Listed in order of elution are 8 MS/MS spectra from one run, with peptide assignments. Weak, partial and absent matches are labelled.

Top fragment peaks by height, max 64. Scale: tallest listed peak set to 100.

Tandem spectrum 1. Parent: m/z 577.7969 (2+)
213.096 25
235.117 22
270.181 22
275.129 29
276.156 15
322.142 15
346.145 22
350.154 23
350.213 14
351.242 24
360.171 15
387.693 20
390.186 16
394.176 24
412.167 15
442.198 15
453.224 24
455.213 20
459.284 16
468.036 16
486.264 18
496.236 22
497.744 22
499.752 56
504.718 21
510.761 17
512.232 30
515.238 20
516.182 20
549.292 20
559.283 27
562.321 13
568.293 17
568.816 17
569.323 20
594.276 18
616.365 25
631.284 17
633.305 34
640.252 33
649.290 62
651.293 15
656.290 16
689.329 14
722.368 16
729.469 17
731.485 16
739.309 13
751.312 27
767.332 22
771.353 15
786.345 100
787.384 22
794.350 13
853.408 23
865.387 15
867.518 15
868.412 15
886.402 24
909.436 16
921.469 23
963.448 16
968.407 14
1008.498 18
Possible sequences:
* GVIVHH[Oxidation]GYEK	65%
Fragment matches: 276.16 y2 | 496.24 y4 | 649.29 y5 | 786.35 y6 | 499.75 y8++ | 549.29 y9++ | 270.18 b3 | 1008.50 b9 | 631.28 y5-H2O | 868.41 y7-NH3 | 351.24 b4-H2O | 390.19 int. VHH[Oxidation]

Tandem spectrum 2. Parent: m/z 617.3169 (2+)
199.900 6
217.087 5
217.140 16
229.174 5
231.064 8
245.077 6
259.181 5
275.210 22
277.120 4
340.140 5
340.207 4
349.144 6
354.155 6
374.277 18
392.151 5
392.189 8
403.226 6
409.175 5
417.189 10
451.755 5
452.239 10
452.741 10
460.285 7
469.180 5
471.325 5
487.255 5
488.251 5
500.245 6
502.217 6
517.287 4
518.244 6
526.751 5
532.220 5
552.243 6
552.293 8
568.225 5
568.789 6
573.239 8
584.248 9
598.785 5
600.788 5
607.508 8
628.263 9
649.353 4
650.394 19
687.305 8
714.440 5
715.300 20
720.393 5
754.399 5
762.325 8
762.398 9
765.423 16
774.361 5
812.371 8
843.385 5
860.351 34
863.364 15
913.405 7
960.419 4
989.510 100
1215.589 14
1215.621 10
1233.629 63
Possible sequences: unknown

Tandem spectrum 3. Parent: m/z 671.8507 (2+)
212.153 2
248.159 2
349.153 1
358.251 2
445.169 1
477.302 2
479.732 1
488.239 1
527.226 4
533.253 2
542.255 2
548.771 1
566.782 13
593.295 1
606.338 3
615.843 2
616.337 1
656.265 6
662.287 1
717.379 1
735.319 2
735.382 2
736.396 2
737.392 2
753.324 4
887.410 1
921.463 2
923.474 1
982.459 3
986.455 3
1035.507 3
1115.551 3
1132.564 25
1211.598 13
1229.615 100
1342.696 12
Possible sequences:
* IPPNWEETKSK[Methyl]	40%
* IPPNWEETK[Methyl]SK	35%
These differ only in where the modification sits.
Fragment matches (top candidate): 248.16 y2 | 477.30 y4 | 606.34 y5 | 735.38 y6 | 921.46 y7 | 1035.51 y8 | 1132.56 y9 | 566.78 y9++ | 1229.62 y10 | 358.25 y3-H2O | 717.38 y6-H2O | 1115.55 y9-NH3 | 1211.60 y10-H2O | 1342.70 p | 445.17 int. WEE | 527.23 int. PNWE | 656.27 int. PNWEE

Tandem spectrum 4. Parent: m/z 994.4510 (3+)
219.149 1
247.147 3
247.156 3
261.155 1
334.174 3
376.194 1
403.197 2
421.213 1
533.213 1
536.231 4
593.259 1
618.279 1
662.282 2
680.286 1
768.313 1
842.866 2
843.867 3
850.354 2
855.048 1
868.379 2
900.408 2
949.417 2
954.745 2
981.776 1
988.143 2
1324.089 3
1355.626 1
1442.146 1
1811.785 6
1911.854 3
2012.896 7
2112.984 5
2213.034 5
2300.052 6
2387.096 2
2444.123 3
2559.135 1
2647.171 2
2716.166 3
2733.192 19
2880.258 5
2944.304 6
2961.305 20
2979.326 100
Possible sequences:
* VFSSDGSSTVTVQSAGDSH[Oxidation]HFDVNQDNK	20%
* VFSSDGSSTVTVQSAGDSHH[Oxidation]FDVNQDNK	20%
These differ only in where the modification sits.
Fragment matches (top candidate): 261.16 y2 | 618.28 y5 | 843.87 y15++ | 247.15 b2 | 334.17 b3 | 421.21 b4 | 536.23 b5 | 593.26 b6 | 680.29 b7 | 868.38 b9 | 403.20 b4-H2O | 662.28 b7-H2O | 850.35 b9-H2O | 949.42 b10-H2O | 219.15 a2

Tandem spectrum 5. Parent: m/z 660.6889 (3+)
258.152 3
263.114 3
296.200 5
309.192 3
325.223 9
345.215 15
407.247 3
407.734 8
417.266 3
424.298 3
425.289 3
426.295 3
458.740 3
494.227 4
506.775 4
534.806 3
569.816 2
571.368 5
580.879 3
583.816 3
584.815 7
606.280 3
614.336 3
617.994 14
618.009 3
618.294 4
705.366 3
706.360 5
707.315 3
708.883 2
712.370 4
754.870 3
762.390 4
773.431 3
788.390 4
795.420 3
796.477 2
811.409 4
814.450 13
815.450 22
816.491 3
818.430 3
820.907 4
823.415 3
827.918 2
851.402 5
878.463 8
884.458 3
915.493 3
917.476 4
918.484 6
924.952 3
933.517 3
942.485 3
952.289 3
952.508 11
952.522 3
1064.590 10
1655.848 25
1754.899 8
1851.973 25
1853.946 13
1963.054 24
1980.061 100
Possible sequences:
* KPVVFTS[Formyl]EIHPVC[Carbamidomethyl]LPTK	60%
* KPVVFT[Formyl]SEIHPVC[Carbamidomethyl]LPTK	30%
These differ only in where the modification sits.
Fragment matches (top candidate): 345.22 y3 | 814.45 y7 | 407.73 y7++ | 1064.59 y9 | 705.37 y12++ | 1655.85 y14 | 1754.90 y15 | 1851.97 y16 | 617.99 y16+++ | 325.22 b3 | 424.30 b4 | 571.37 b5 | 458.74 b8++ | 583.82 b10++ | 818.43 b14++ | 917.48 b16++ | 506.78 b9-NH3++ | 1980.06 p | 296.20 int. PVV

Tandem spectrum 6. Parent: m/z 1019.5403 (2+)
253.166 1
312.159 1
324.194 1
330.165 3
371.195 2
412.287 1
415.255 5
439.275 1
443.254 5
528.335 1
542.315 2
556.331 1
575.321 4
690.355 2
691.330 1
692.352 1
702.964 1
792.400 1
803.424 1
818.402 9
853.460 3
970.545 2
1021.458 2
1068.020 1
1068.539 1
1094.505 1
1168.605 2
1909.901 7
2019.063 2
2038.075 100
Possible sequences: no confident match

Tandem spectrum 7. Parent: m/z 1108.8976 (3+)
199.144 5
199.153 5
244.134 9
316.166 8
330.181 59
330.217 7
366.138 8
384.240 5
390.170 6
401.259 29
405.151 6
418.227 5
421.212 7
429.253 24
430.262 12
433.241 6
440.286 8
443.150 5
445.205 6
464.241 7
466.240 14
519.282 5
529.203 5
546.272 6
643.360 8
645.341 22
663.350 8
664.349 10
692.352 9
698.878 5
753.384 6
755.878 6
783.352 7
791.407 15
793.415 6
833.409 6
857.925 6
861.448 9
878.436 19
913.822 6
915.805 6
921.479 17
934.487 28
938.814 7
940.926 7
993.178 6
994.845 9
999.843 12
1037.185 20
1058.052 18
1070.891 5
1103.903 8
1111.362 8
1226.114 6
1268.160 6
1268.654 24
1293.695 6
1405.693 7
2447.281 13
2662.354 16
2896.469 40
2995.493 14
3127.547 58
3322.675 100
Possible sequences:
* VVMVSFQSGYLFVQTDKPIYTPGSNVQYR at M+1	55%
* VVMVSFQSGYLFVQTDKPIYTPGSN[Deamidated]VQYR	5%
A deamidated peptide is hard to tell from a heavier isotope of the unmodified one.
Fragment matches (top candidate): 466.24 y3 | 199.14 b2 | 330.18 b3 | 429.25 b4 | 663.35 b6 | 791.41 b7 | 878.44 b8 | 753.38 y13-NH3++ | 645.34 b6-H2O | 401.26 a4 | 664.35 b6 isotope

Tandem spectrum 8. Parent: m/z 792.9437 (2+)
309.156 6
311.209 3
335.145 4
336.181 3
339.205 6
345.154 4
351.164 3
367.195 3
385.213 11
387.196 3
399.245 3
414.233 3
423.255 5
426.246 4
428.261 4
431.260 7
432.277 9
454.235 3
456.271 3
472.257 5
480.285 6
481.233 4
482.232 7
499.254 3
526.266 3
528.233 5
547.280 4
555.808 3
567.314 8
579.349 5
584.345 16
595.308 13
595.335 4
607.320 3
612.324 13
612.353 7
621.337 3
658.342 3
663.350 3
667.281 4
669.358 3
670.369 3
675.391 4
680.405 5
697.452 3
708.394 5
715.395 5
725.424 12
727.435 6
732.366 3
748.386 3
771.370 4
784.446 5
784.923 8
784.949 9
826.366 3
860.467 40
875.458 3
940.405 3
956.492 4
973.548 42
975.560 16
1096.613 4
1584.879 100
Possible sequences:
* K[Formyl]IDNIIGQLMNGLK	45%
* [Formyl]-KIDNIIGQLMNGLK	40%
These differ only in where the modification sits.
Fragment matches (top candidate): 431.26 y4 | 675.39 y6 | 860.47 y8 | 973.55 y9 | 385.21 b3 | 499.25 b4 | 612.32 b5 | 725.42 b6 | 663.35 b12++ | 414.23 y4-NH3 | 367.20 b3-H2O | 481.23 b4-H2O | 482.23 b4-NH3 | 595.31 b5-NH3 | 708.39 b6-NH3 | 584.35 a5 | 1584.88 p

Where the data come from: Sample details: extract: PBS wash with protease inhibitors. Peptides were produced with trypsin as the protease. Analysis was carried out on timsTOF Pro.